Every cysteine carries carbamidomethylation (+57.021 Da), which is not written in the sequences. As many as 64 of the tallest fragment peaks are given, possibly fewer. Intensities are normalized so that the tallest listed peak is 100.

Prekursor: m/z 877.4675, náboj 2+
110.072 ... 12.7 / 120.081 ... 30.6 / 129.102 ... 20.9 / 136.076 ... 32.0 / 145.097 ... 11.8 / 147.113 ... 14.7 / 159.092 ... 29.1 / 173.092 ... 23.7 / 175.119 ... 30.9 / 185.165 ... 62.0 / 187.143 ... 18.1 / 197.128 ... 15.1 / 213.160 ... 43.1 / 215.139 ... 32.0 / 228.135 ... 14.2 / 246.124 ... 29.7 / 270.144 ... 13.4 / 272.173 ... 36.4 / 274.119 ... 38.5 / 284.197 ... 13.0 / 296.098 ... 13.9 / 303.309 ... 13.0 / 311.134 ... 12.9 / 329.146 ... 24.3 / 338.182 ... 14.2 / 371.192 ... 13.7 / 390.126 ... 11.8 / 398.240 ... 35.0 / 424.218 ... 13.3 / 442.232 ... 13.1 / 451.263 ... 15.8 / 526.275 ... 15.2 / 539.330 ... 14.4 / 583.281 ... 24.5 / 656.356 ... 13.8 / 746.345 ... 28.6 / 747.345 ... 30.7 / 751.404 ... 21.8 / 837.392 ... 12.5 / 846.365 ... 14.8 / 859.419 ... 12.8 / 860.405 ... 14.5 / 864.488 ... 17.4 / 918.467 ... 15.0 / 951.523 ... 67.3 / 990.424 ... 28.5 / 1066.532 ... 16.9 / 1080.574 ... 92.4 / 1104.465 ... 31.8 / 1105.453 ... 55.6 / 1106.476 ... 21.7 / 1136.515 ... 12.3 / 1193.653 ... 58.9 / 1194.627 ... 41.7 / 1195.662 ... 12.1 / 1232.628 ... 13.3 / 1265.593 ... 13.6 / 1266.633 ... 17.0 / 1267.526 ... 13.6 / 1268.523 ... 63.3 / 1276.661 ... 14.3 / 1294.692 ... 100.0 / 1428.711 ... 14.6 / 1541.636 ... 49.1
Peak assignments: imm. Y at 136.08; a2 at 145.10; b2 at 173.09; y1 at 175.12; b4-H2O at 329.15; y2 at 338.18; b5-H2O at 442.23; y3 at 451.26; b7-H2O at 656.36; y6 at 751.40; y7 at 864.49; y8 at 951.52; y9 at 1080.57; y10 at 1193.65; y11 at 1294.69
Peptide call: ATSSLTLESINSVLYR
Assignment confidence: 0.99
Elemental formula: C76H128N20O27
Monoisotopic mass: 1752.9258 Da
Error: -3.0 ppm
Explained intensity: 32%
Measured neutral mass: 1752.920 Da

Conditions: Digested with trypsin. The technique used to fragment the peptides was HCD.